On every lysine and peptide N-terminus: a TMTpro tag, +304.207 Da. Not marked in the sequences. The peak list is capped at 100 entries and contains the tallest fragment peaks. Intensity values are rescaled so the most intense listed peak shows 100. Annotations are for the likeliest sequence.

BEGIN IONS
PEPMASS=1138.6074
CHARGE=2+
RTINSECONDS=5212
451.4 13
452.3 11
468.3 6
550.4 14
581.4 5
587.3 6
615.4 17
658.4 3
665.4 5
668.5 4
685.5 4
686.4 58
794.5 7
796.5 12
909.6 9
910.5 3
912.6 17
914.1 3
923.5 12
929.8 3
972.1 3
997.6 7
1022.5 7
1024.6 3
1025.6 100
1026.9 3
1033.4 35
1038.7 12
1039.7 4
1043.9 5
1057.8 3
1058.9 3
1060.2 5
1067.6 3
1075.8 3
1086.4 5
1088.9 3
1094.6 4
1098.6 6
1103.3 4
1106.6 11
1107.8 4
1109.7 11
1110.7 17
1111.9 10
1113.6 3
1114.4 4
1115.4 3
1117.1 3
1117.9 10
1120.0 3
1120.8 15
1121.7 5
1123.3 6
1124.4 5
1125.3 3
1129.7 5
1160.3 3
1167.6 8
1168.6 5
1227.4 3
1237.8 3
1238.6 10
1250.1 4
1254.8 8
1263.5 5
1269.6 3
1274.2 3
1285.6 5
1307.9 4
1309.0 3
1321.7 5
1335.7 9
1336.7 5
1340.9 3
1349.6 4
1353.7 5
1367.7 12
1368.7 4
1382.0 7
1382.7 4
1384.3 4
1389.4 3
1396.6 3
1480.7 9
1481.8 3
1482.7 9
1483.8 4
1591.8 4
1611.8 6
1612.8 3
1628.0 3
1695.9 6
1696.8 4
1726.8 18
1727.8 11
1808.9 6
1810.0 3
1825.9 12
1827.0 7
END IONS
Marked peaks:
b12: 1726.8
y2: 550.4
y1: 451.4
b13: 1825.9
b4: 796.5
y9: 1367.7
y5: 923.5
b6: 1038.7
b12 13C: 1727.8
y7: 1109.7
y8: 1238.6
b5: 909.6
b9-H2O: 1335.7
b10: 1482.7
y10: 1480.7
b7: 1167.6
b8: 1254.8
b13 13C: 1827.0
y6: 1022.5
y4: 794.5
y12: 1695.9
b11: 1611.8
b1: 468.3
b2: 581.4
b9: 1353.7
parent-H2O++: 1129.7
y3: 665.4
b7 13C: 1168.6
y12 13C: 1696.8
b10 13C: 1483.8
y9 13C: 1368.7
y9-H2O: 1349.6
b3: 668.5
y11-NH3: 1591.8
b6 13C: 1039.7
b11 13C: 1612.8
y10 13C: 1481.8
b5 13C: 910.5
Best candidate: YLSQLEESVEEDVK (0.99)
Modifications: only the fixed ones
Molecular formula: C88[13C]14H164N18[15N]4O35
Calculated mass: 2275.2081 Da
Mass error: -3.4 ppm
Explained intensity: 37%
Backbone bonds with an ion: 13 of 13
Species: Homo sapiens
Measured neutral mass: 2275.200 Da
Cleavage: one end was not made by the enzyme
Residues whose order the peaks leave open: none

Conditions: The origin of the sample is Homo sapiens. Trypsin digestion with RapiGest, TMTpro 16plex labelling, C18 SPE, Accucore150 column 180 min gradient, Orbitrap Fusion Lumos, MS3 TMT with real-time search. Recorded for this sample: strain: HEK293T; material: cultured cells; extract: AHA-labelled newly synthesized proteins, streptavidin enrichment. The proteins had been digested by trypsin. Instrument: Orbitrap Fusion Lumos (fragmentation by CID). Fragment masses are of low resolution, good to about 0.5 m/z.